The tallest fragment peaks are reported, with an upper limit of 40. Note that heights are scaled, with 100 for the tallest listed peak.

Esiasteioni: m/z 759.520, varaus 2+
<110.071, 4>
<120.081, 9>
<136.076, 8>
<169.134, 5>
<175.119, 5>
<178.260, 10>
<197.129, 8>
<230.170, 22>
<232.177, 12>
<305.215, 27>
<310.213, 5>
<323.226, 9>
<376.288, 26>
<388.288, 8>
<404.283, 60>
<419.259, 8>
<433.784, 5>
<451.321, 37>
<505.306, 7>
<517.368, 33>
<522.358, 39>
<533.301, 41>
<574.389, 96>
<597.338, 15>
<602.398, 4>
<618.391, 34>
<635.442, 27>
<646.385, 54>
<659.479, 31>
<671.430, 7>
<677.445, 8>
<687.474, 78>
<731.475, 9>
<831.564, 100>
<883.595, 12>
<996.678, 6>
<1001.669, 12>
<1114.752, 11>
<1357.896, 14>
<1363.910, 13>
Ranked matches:
* [+304.2071]-VLGIPVIAK[+304.2071]: high, 99%
Elemental formula: C60[13C]14H130N12[15N]4O16
Monoisotopic mass: 1517.0202 Da
Matched intensity: 67%
From protein: Titin (Ttn, A2ASS6)
Protein positions: 26087-26095
Organism: Mus musculus
Observed mass: 1517.025 Da
Order taken from the database: P5-V6
Interpreted peaks:
m/z 169.134: internal-PV-CO
m/z 197.129: internal-PV
m/z 305.215: cleaved tag
m/z 310.213: internal-IPV
m/z 376.288: a1
m/z 404.283: b1
m/z 451.321: y1
m/z 517.368: b2
m/z 522.358: y2
m/z 574.389: b3
m/z 635.442: y3
m/z 659.479: a4
m/z 687.474: b4
m/z 831.564: y5
m/z 883.595: b6
m/z 996.678: b7
m/z 1001.669: y7
m/z 1114.752: y8

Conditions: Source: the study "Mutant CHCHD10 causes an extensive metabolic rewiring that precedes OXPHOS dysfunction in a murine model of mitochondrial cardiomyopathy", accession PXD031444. Species sampled: Mus musculus. Experimental condition: material: heart. Digestion enzyme: trypsin. How were the spectra acquired? On Orbitrap Fusion Lumos, using HCD.